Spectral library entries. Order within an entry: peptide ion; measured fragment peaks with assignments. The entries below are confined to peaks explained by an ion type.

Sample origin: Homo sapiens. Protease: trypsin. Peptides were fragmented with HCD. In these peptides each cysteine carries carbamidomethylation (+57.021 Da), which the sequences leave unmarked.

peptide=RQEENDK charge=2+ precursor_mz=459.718
129.103 43 y1-H2O
130.087 29 y1-NH3
147.114 26 y1
262.141 19 y2
414.211 25 b3
451.208 28 precursor-NH3++
543.259 47 b4
657.299 48 b5
772.330 100 b6
Confidence in the match: fairly confident, 90%

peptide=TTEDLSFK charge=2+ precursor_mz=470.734
102.055 11 immonium E
120.082 17 immonium F
129.103 30 y1-H2O
130.087 86 y1-NH3
147.114 23 y1
175.109 43 a2
203.104 19 b2
294.185 33 y2
381.216 50 y3
494.300 38 y4
609.330 53 y5
720.363 34 y6-H2O
738.373 100 y6
839.416 39 y7
Confidence in the match: confident, 99%

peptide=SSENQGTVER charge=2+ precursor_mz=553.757
147.077 15 a2
157.061 11 b2-H2O
175.072 18 b2
175.121 19 y1
286.106 15 b3-H2O
304.165 12 y2
401.131 12 b4-NH3
403.235 18 y3
418.156 10 b4
504.281 27 y4
544.280 14 y5-NH3
561.305 100 y5
672.346 13 y6-NH3
689.363 39 y6
786.384 22 y7-NH3
803.407 87 y7
932.446 28 y8
Confidence in the match: confident, 99%